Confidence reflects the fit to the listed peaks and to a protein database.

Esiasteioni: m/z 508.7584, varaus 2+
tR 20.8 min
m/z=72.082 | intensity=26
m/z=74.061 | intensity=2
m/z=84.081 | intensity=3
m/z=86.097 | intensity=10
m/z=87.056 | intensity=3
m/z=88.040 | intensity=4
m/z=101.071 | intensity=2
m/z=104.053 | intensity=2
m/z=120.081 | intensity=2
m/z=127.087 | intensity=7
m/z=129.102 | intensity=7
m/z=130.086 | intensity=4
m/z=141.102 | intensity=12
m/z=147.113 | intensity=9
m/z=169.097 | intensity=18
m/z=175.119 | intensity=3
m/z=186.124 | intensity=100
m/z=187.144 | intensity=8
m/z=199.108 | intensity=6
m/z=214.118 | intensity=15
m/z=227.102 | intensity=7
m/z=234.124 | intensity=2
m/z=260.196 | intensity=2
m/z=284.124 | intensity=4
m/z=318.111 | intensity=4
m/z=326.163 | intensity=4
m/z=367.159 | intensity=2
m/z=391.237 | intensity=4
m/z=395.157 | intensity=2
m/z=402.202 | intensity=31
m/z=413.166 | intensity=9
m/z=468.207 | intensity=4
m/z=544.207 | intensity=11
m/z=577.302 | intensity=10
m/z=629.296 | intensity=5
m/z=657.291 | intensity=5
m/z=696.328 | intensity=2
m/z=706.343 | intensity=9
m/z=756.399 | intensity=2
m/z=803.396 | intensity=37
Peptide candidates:
1) NVPEGEMIK (firm)
Modifications: none
Elemental formula: C43H73N11O15S
Error: +1.4 ppm
Matched intensity: 80%
Protein's organism: Caulobacter vibrioides
Fragment annotation:
y1	147.113
y2	260.196
y3	391.237
y5	577.302
y6	706.343
y7	803.396
y7++	402.202
b2	214.118
y1-H2O	129.102
y1-NH3	130.086
a1	87.056
a2	186.124
internal PE-CO	199.108
internal PE	227.102
internal PEG	284.124
internal GEM	318.111
internal PEGE	413.166
internal PEGEM	544.207
internal PEGEMI	657.291
Imm-V	72.082
Imm-K-NH3	84.081
Imm-L/I	86.097
Imm-M	104.053

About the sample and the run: Species: Caulobacter vibrioides. Experimental condition: strain: NA1000 derivative; material: cells; extract: anti-FLAG co-immunoprecipitation after formaldehyde crosslinking. Protease: trypsin. These are HCD spectra acquired on Q Exactive Plus.